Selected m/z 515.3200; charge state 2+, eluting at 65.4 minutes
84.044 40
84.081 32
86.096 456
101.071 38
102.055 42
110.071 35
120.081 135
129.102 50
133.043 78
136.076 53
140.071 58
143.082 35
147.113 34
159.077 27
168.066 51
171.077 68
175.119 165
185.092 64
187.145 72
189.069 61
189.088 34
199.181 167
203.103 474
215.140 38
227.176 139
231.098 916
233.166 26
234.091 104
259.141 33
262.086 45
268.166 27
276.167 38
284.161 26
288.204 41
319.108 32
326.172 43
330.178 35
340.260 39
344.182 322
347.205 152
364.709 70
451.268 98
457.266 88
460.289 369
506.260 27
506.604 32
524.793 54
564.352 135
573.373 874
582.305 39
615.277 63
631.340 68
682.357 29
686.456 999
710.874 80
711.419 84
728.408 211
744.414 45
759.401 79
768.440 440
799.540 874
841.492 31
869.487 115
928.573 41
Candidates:
* TLELIVSVR [99%]
Molecular formula: C46H84N12O14 | Monoisotopic mass: 1028.6230 Da | Bond coverage: 5 of 8 | Taxon: Toxoplasma gondii
Labelled peaks:
84.044 40 immonium E-H2O
84.081 32 ?
86.096 456 immonium L/I
101.071 38 ?
102.055 42 immonium E
110.071 35 ?
120.081 135 ?
129.102 50 ?
133.043 78 ?
136.076 53 ?
140.071 58 ?
143.082 35 ?
147.113 34 ?
159.077 27 ?
168.066 51 ?
171.077 68 ?
175.119 165 y1
185.092 64 ?
187.145 72 a2
189.069 61 ?
189.088 34 ?
199.181 167 ?
203.103 474 ?
215.140 38 b2
227.176 139 ?
231.098 916 ?
233.166 26 ?
234.091 104 ?
259.141 33 ?
262.086 45 ?
268.166 27 ?
276.167 38 ?
284.161 26 ?
288.204 41 ?
319.108 32 ?
326.172 43 b3-H2O
330.178 35 ?
340.260 39 ?
344.182 322 b3
347.205 152 ?
364.709 70 ?
451.268 98 ?
457.266 88 b4
460.289 369 y4
506.260 27 ?
506.604 32 ?
524.793 54 ?
564.352 135 ?
573.373 874 y5
582.305 39 ?
615.277 63 ?
631.340 68 ?
682.357 29 ?
686.456 999 y6
710.874 80 ?
711.419 84 ?
728.408 211 ?
744.414 45 ?
759.401 79 ?
768.440 440 ?
799.540 874 ?
841.492 31 ?
869.487 115 ?
928.573 41 ?

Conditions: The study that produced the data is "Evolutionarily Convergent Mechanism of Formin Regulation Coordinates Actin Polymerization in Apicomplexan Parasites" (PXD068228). The material is from Toxoplasma gondii ME49. The sample: strain: ME49; extract: in-gel tryptic digest. Proteins were digested with trypsin. Note that the instrument was Orbitrap Eclipse.